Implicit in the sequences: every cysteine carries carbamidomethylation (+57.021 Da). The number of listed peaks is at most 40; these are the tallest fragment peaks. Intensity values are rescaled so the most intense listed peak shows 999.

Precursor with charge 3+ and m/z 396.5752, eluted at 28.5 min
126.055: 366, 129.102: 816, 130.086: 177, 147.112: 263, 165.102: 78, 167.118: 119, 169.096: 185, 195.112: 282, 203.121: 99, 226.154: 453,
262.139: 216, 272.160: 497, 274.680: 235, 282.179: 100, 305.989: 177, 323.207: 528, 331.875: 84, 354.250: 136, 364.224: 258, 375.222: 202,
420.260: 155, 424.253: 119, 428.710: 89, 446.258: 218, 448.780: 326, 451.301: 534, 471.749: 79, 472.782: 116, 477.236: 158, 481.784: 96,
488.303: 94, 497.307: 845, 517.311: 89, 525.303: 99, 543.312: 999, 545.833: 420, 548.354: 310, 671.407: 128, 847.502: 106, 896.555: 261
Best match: PPPPKKPALDK
Probability: 0.99
Other contenders: none close
Modifications: none
Elemental formula: C56H94N14O14
Error: -3.0 ppm
Intensity explained: 84%
Bond coverage: 9 of 10
Protein's organism: Homo sapiens
Observed mass: 1186.704 Da
Residues whose order the peaks leave open: P4-K5
Marked peaks: 129.102: y1-H2O | 130.086: y1-NH3 | 147.112: y1 | 167.118: a2 | 169.096: internal-PA | 195.112: b2 | 226.154: internal-PK | 262.139: y2 | 272.160: y5^2 | 282.179: internal-PAL | 323.207: b6^2 | 331.875: y9^3 | 354.250: internal-PKK | 364.224: y10^3 | 375.222: y3 | 420.260: internal-PPPK | 446.258: y4 | 448.780: y8^2 | 451.301: internal-PPKK | 488.303: y9-H2O^2 | 497.307: y9^2 | 517.311: b5 | 525.303: y5-H2O | 543.312: y5 | 545.833: y10^2 | 548.354: internal-PPPKK | 671.407: y6 | 896.555: y8

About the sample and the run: Material from Homo sapiens was analysed. Fragmentation technique: HCD.